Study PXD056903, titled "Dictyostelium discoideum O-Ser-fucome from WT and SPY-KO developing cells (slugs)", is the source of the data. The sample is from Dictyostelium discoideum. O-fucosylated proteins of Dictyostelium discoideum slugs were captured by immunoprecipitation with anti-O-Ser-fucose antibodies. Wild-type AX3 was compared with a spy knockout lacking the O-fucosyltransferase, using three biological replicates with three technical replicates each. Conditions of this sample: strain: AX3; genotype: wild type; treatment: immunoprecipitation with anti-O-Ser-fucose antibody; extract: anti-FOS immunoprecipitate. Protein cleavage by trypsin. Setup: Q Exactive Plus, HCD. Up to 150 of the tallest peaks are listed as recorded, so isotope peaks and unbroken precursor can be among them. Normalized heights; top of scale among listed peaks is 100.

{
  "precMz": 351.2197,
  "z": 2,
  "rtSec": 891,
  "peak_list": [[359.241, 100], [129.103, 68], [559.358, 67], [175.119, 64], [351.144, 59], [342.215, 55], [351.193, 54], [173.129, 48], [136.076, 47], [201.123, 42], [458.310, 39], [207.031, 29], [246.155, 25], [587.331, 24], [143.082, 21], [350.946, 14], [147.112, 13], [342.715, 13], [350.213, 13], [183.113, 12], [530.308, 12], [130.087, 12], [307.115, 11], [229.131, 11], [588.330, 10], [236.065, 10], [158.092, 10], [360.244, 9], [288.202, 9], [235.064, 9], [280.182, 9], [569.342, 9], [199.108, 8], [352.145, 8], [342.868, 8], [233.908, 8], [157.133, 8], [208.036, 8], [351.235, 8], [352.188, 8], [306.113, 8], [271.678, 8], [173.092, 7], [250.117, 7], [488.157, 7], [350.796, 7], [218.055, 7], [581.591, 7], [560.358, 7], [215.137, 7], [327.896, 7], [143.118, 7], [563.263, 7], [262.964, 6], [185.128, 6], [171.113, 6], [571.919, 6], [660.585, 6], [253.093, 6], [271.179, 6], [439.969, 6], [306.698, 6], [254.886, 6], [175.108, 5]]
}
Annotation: 175.119 y(1) +R, 246.155 y(2) +A, 359.241 y(3) +I, 458.310 y(4) +V, 559.358 y(5) +T, 280.182 y(5)++, 143.082 b(2) +AA, 158.092 y(1)-NH3, 229.131 y(2)-NH3, 271.179 y(5)-H2O++, 306.698 y(6)-H2O++, 342.215 p-H2O++, 157.133 int(IA-CO), 173.092 int(AT), 173.129 int(TV-CO), 183.113 int(TV-H2O), 185.128 int(IA), 201.123 int(TV), 342.715 p-H2O++ isotope, 360.244 y(3) isotope, 560.358 y(5) isotope
Assignment: AATVIAR
Probability: 98%
Not ruled out: none
PTMs: none; Monoisotopic mass: 700.4232 Da; Mass error: +2.4 ppm; Bond coverage: 5 of 6; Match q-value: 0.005; Protein match: cAMP-dependent protein kinase regulatory subunit (pkaR, P05987); Position in protein: 146-152; Protein's organism: Dictyostelium discoideum; Order not shown by the fragments: none